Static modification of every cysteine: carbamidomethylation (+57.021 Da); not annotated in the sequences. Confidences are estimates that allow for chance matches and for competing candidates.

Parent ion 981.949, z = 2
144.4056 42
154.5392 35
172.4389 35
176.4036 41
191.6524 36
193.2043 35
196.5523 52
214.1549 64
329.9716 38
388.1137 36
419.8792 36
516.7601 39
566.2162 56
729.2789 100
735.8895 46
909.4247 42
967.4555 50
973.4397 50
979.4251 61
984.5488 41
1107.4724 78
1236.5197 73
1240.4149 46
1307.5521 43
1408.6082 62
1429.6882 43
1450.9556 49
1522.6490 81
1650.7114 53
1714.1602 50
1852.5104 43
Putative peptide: QLAQNTAEGAHIYACCR
ID confidence: very strong
Elemental formula: C80H127N27O27S2 | Theoretical neutral mass: 1961.8836 Da | Bonds covered: 9 of 16 | From protein: Zgc:158868 (zgc:158868, A0A671Y4L5) | Taxon: Sparus aurata
Peaks accounted for:
729.2789 → y5
1522.6490 → y13
1107.4724 → y9
1236.5197 → y10
214.1549 → a2
1408.6082 → y12
979.4251 → y7
566.2162 → y4
1650.7114 → y14
973.4397 → prec-NH3++
967.4555 → b10-NH3
1307.5521 → y11

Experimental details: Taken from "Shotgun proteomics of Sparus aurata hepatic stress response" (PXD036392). The sample material stems from Sparus aurata. Experimental condition: material: liver; trial: net handling; time: 45 days. The peptides result from digestion with trypsin. Instrument used: Q Exactive.